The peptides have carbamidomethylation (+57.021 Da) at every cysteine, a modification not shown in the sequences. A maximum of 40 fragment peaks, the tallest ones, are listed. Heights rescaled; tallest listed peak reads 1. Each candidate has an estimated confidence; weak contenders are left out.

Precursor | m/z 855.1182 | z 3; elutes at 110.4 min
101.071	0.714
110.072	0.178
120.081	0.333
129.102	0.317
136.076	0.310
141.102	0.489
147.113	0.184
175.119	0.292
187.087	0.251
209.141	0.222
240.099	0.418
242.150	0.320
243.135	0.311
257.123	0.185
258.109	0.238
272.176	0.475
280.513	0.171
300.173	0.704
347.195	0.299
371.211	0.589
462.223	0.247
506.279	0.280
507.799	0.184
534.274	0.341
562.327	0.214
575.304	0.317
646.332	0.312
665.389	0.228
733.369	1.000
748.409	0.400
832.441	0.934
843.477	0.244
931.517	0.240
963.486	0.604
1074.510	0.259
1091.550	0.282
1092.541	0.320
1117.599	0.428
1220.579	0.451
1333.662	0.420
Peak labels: Q immonium at 101.071; y1-H2O at 129.102; Y immonium at 136.076; y1 at 147.113; int(EQ-H2O) at 240.099; int(IQ) at 242.150; int(LE) at 243.135; int(QQ) at 257.123; int(EQ) at 258.109; a2 at 272.176; b2 at 300.173; y3 at 347.195; b3 at 371.211; y4 at 462.223; a4 at 506.279; b4 at 534.274; y5 at 575.304; y6 at 646.332; y7 at 733.369; b6 at 748.409; y8 at 832.441; b7-H2O at 843.477; y9 at 963.486; y10-NH3 at 1074.510; y10 at 1091.550; b9 at 1117.599; y11 at 1220.579; y12 at 1333.662
Top candidate: LWAYLTIQQLLEQMVSALDAEK
P(correct): 99%
Modifications: none; Chemical formula: C117H187N27O35S; Theoretical neutral mass: 2562.3404 Da; Precursor error: -3.0 ppm; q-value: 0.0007

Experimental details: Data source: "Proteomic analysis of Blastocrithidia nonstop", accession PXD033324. Recorded for this sample: organism: Blastocrithidia nonstop; strain: p57; material: cells; extract: tryptic peptides (FASP). Enzymatic digestion was performed using trypsin. The measurements used LTQ Orbitrap Elite as the mass spectrometer and HCD for fragmentation.